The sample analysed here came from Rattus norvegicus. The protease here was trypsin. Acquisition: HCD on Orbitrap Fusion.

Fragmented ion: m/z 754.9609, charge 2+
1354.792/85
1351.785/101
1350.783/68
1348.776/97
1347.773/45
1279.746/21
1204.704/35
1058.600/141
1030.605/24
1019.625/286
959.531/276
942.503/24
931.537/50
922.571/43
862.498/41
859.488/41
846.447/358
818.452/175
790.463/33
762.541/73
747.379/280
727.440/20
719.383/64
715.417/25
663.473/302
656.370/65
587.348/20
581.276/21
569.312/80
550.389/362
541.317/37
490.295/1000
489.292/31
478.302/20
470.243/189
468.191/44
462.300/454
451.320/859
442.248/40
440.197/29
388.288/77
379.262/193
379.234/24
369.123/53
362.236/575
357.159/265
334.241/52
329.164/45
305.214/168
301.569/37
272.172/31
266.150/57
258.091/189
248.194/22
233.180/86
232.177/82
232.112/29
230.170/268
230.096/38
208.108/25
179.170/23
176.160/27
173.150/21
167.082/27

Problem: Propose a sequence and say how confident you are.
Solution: (tmtpro)-GQPC(cam)VLVK(tmtpro)
Confidence in the match: 99%
Lower-ranked matches: none in contention

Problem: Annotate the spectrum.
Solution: internal PC(cam)-CO 230.096; internal PC(cam) 258.091; intact tag 305.214; a1 334.241; internal PC(cam)V 357.159; b1 362.236; y1 451.320; a2 462.300; internal PC(cam)VL 470.243; b2 490.295; y2 550.389; internal PC(cam)VLV 569.312; b3 587.348; y3 663.473; a4 719.383; b4 747.379; y4 762.541; a5 818.452; b5 846.447; y5 922.571; a6 931.537; b6-NH3 942.503; b6 959.531; y6 1019.625; a7 1030.605; b7 1058.600